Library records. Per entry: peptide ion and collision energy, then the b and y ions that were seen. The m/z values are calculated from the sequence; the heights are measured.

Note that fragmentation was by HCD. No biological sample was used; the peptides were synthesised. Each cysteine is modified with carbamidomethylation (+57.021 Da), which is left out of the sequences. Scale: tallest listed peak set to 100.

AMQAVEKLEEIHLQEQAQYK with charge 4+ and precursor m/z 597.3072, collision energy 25
<pre>
{"mz": 147.1128, "i": 1} [y1]
{"mz": 203.0849, "i": 17} [b2]
{"mz": 255.1396, "i": 1} [y4(2+)]
{"mz": 310.1761, "i": 2} [y2]
{"mz": 331.1435, "i": 8} [b3]
{"mz": 379.6969, "i": 1} [b7(2+)]
{"mz": 402.1806, "i": 3} [b4]
{"mz": 436.2390, "i": 1} [b8(2+)]
{"mz": 438.2347, "i": 1} [y3]
{"mz": 447.7194, "i": 1} [y7(2+)]
{"mz": 500.7602, "i": 1} [b9(2+)]
{"mz": 501.2490, "i": 1} [b5]
{"mz": 504.2614, "i": 1} [y8(2+)]
{"mz": 505.9195, "i": 1} [y12(3+)]
{"mz": 509.2718, "i": 2} [y4]
{"mz": 543.6141, "i": 1} [y13(3+)]
{"mz": 565.2816, "i": 1} [b10(2+)]
{"mz": 572.7909, "i": 2} [y9(2+)]
{"mz": 583.9662, "i": 1} [b15(3+)]
{"mz": 586.3124, "i": 3} [y14(3+)]
{"mz": 621.8235, "i": 1} [b11(2+)]
{"mz": 626.6524, "i": 1} [b16(3+)]
{"mz": 629.3267, "i": 13} [y15(3+)]
{"mz": 629.3329, "i": 13} [y10(2+)]
{"mz": 630.2916, "i": 1} [b6]
{"mz": 637.3304, "i": 2} [y5]
{"mz": 650.3314, "i": 1} [b17(3+)]
{"mz": 662.3495, "i": 16} [y16(3+)]
{"mz": 686.0285, "i": 61} [y17(3+)]
{"mz": 690.3530, "i": 1} [b12(2+)]
{"mz": 693.8542, "i": 3} [y11(2+)]
{"mz": 728.7147, "i": 100} [y18(3+)]
{"mz": 758.3755, "i": 6} [y12(2+)]
{"mz": 758.3865, "i": 6} [b7]
{"mz": 766.3730, "i": 2} [y6]
{"mz": 772.3948, "i": 14} [y19(3+)]
{"mz": 810.9243, "i": 1} [b14(2+)]
{"mz": 814.9175, "i": 4} [y13(2+)]
{"mz": 871.4706, "i": 1} [b8]
{"mz": 875.4456, "i": 1} [b15(2+)]
{"mz": 878.9650, "i": 2} [y14(2+)]
{"mz": 894.4316, "i": 2} [y7]
{"mz": 939.4749, "i": 1} [b16(2+)]
{"mz": 943.4863, "i": 2} [y15(2+)]
{"mz": 993.0206, "i": 1} [y16(2+)]
{"mz": 1000.5132, "i": 1} [b9]
{"mz": 1007.5156, "i": 2} [y8]
{"mz": 1028.5391, "i": 1} [y17(2+)]
{"mz": 1144.5746, "i": 1} [y9]
</pre>

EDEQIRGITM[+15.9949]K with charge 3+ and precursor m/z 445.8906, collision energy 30
<pre>
{"mz": 147.1128, "i": 31} [y1]
{"mz": 245.0768, "i": 9} [b2]
{"mz": 294.1482, "i": 13} [y2]
{"mz": 361.2049, "i": 97} [y6(2+)]
{"mz": 395.1959, "i": 32} [y3]
{"mz": 417.7469, "i": 100} [y7(2+)]
{"mz": 481.7762, "i": 52} [y8(2+)]
{"mz": 508.2799, "i": 2} [y4]
{"mz": 546.2975, "i": 46} [y9(2+)]
{"mz": 565.3014, "i": 15} [y5]
{"mz": 603.8110, "i": 29} [y10(2+)]
{"mz": 721.4025, "i": 1} [y6]
</pre>

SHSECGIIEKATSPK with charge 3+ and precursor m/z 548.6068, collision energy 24
<pre>
{"mz": 147.1128, "i": 1} [y1]
{"mz": 225.0982, "i": 46} [b2]
{"mz": 244.1656, "i": 7} [y2]
{"mz": 312.1302, "i": 3} [b3]
{"mz": 316.1923, "i": 3} [y6(2+)]
{"mz": 331.1976, "i": 1} [y3]
{"mz": 380.7136, "i": 3} [y7(2+)]
{"mz": 386.1581, "i": 4} [b7(2+)]
{"mz": 432.2453, "i": 1} [y4]
{"mz": 437.2556, "i": 10} [y8(2+)]
{"mz": 493.7977, "i": 1} [y9(2+)]
{"mz": 503.2824, "i": 9} [y5]
{"mz": 522.3084, "i": 1} [y10(2+)]
{"mz": 601.2035, "i": 1} [b5]
{"mz": 602.3237, "i": 7} [y11(2+)]
{"mz": 631.3774, "i": 6} [y6]
{"mz": 657.3113, "i": 2} [b12(2+)]
{"mz": 658.2250, "i": 9} [b6]
{"mz": 666.8450, "i": 7} [y12(2+)]
{"mz": 700.8274, "i": 5} [b13(2+)]
{"mz": 710.3610, "i": 100} [y13(2+)]
{"mz": 760.4199, "i": 13} [y7]
{"mz": 771.3090, "i": 16} [b7]
{"mz": 873.5040, "i": 12} [y8]
{"mz": 884.3931, "i": 6} [b8]
{"mz": 1013.4357, "i": 4} [b9]
</pre>

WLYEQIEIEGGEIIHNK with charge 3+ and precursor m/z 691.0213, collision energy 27
<pre>
{"mz": 147.1128, "i": 9} [y1]
{"mz": 256.1530, "i": 5} [y4(2+)]
{"mz": 261.1557, "i": 12} [y2]
{"mz": 300.1707, "i": 29} [b2]
{"mz": 398.2146, "i": 21} [y3]
{"mz": 434.2378, "i": 10} [y8(2+)]
{"mz": 511.2987, "i": 10} [y4]
{"mz": 592.2766, "i": 8} [b4]
{"mz": 676.3644, "i": 9} [y12(2+)]
{"mz": 720.3351, "i": 6} [b5]
{"mz": 740.3937, "i": 15} [y13(2+)]
{"mz": 804.9150, "i": 23} [y14(2+)]
{"mz": 810.4468, "i": 9} [y7]
{"mz": 833.4192, "i": 8} [b6]
{"mz": 867.4683, "i": 38} [y8]
{"mz": 886.4467, "i": 100} [y15(2+)]
{"mz": 942.9887, "i": 24} [y16(2+)]
{"mz": 962.4618, "i": 15} [b7]
{"mz": 996.5109, "i": 28} [y9]
{"mz": 1109.5950, "i": 16} [y10]
{"mz": 1238.6376, "i": 21} [y11]
</pre>

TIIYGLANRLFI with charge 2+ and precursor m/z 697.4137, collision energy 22
<pre>
{"mz": 132.1019, "i": 6} [y1]
{"mz": 215.1390, "i": 100} [b2]
{"mz": 279.1703, "i": 69} [y2]
{"mz": 328.2231, "i": 76} [b3]
{"mz": 392.2544, "i": 6} [y3]
{"mz": 452.2742, "i": 1} [y8(2+)]
{"mz": 491.2864, "i": 19} [b4]
{"mz": 501.7902, "i": 76} [b9(2+)]
{"mz": 533.8058, "i": 17} [y9(2+)]
{"mz": 548.3079, "i": 10} [b5]
{"mz": 558.3322, "i": 40} [b10(2+)]
{"mz": 590.3478, "i": 54} [y10(2+)]
{"mz": 631.8664, "i": 37} [b11(2+)]
{"mz": 646.8899, "i": 1} [y11(2+)]
{"mz": 661.3920, "i": 11} [b6]
{"mz": 662.3984, "i": 31} [y5]
{"mz": 732.4291, "i": 7} [b7]
{"mz": 733.4355, "i": 49} [y6]
{"mz": 846.5196, "i": 19} [y7]
{"mz": 903.5411, "i": 80} [y8]
{"mz": 1002.5731, "i": 16} [b9]
{"mz": 1066.6044, "i": 84} [y9]
{"mz": 1115.6571, "i": 65} [b10]
{"mz": 1179.6885, "i": 48} [y10]
{"mz": 1262.7256, "i": 8} [b11]
</pre>

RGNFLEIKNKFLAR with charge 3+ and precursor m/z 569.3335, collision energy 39
<pre>
{"mz": 175.1190, "i": 67} [y1]
{"mz": 246.1561, "i": 7} [y2]
{"mz": 328.1728, "i": 13} [b3]
{"mz": 359.2401, "i": 16} [y3]
{"mz": 374.7269, "i": 3} [y6(2+)]
{"mz": 438.7743, "i": 7} [y7(2+)]
{"mz": 475.2412, "i": 49} [b4]
{"mz": 495.3164, "i": 3} [y8(2+)]
{"mz": 506.3085, "i": 48} [y4]
{"mz": 536.7985, "i": 6} [b9(2+)]
{"mz": 588.3253, "i": 31} [b5]
{"mz": 634.4035, "i": 39} [y5]
{"mz": 674.3802, "i": 4} [b11(2+)]
{"mz": 717.3679, "i": 100} [b6]
{"mz": 748.4464, "i": 62} [y6]
{"mz": 830.4519, "i": 15} [b7]
{"mz": 876.5414, "i": 23} [y7]
{"mz": 958.5469, "i": 8} [b8]
{"mz": 989.6255, "i": 4} [y8]
{"mz": 1118.6681, "i": 4} [y9]
</pre>

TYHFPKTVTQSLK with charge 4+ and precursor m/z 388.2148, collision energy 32
<pre>
{"mz": 147.1128, "i": 100} [y1]
{"mz": 260.1969, "i": 22} [y2]
{"mz": 265.1183, "i": 6} [b2]
{"mz": 347.2289, "i": 44} [y3]
{"mz": 387.7003, "i": 7} [b6(2+)]
{"mz": 402.1772, "i": 56} [b3]
{"mz": 438.2242, "i": 7} [b7(2+)]
{"mz": 475.2875, "i": 11} [y4]
{"mz": 487.7584, "i": 6} [b8(2+)]
{"mz": 549.2456, "i": 26} [b4]
{"mz": 576.3351, "i": 11} [y5]
{"mz": 675.4036, "i": 2} [y6]
{"mz": 875.4410, "i": 3} [b7]
</pre>